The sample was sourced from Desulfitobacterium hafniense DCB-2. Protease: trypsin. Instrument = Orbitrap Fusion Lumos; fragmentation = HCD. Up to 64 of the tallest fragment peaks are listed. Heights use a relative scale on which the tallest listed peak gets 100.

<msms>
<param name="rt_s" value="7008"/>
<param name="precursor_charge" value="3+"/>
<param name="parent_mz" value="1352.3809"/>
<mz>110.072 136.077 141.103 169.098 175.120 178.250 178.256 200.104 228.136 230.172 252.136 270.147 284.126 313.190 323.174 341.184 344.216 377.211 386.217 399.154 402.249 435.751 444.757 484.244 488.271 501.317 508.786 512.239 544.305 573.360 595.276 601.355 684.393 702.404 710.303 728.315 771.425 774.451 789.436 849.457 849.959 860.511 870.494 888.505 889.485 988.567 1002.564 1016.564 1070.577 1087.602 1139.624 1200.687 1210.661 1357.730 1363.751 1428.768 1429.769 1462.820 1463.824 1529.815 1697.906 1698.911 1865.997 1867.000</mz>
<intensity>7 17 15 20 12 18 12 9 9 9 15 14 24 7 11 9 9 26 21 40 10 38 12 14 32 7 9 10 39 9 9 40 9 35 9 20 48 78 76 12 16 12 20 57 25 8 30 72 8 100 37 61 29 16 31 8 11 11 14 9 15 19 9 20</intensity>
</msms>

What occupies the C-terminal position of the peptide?
The residue is arginine (R).

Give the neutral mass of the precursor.
Computed: 4054.121 Da. Method: (m/z − 1.00728) × 3.

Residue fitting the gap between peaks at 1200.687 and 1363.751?
Delta = 163.064; match: tyrosine (Y) (residue mass 163.063).

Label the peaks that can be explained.
1087.602  b9
774.451  y7
789.436  b6
1016.564  b8
1200.687  b10
888.505  b7
771.425  b6-H2O
601.355  b4
399.154  int(PADD)
1139.624  y10
702.404  b5
488.271  b3
1363.751  b11
1002.564  y9
1210.661  y11
889.485  y8
284.126  int(PAD)
870.494  b7-H2O
169.098  int(PA)
1698.911  y16 isotope
136.077  imm(Y)
1357.730  y12
849.959  y16²⁺ isotope
1697.906  y16
141.103  int(PA-CO)
252.136  int(PAT-H2O)
1463.824  b12 isotope
270.147  int(PAT)
849.457  y16²⁺
175.120  y1
860.511  a7
1429.769  y13 isotope
1462.820  b12
402.249  y3
512.239  int(PADDL)
228.136  int(VQ)
341.184  int(APAT)
573.360  a4
684.393  b5-H2O
344.216  b1
200.104  int(QA)
1865.997  y18
230.172  tag ion
1529.815  y14
1070.577  b9-NH3
988.567  a8
1428.768  y13
501.317  y4
313.190  int(QAI)
110.072  imm(H)

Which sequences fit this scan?
[+229.1629]-NGSITSVQAIYVPADDLTDPAPATAFAHLDATTVLNR, high